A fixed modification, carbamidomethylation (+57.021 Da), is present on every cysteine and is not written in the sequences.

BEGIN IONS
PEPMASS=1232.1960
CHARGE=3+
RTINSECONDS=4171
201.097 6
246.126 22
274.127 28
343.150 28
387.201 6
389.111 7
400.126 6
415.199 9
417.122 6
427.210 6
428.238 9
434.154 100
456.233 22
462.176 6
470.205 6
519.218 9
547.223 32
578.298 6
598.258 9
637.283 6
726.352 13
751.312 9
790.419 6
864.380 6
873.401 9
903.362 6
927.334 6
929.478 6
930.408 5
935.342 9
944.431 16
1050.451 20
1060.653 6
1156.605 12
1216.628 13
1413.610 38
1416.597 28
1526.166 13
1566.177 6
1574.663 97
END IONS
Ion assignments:
246.126 a2
274.127 b2
434.154 b3
470.205 y3
598.258 y5
864.380 b7
873.401 y7
944.431 y8
1413.610 y12
1526.166 y27 2+
1566.177 y28-NH3 2+
1574.663 y28 2+
Best hit: CLCLPGYGGDLCDVGLHFCSPGWEAFQGACYK
Assignment confidence: very likely
Other contenders: none close
Molecular formula: C162H232N42O48S5; Calculated monoisotopic mass: 3693.5608 Da; Precursor error: +1.5 ppm; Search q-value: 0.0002; Protein: Brevican core protein (Bcan, Q61361); Species: Mus musculus; Observed mass: 3693.566 Da; Order taken from the database: C1-L2, G6-Y7, G8-S20, P21-E24, F26-Q27, G28-A29, C30-K32

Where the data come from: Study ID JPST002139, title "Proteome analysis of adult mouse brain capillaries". The specimen is from Mus musculus. Conditions of this sample: time: adult. The sample was digested using trypsin. Spectra were acquired on TripleTOF 5600.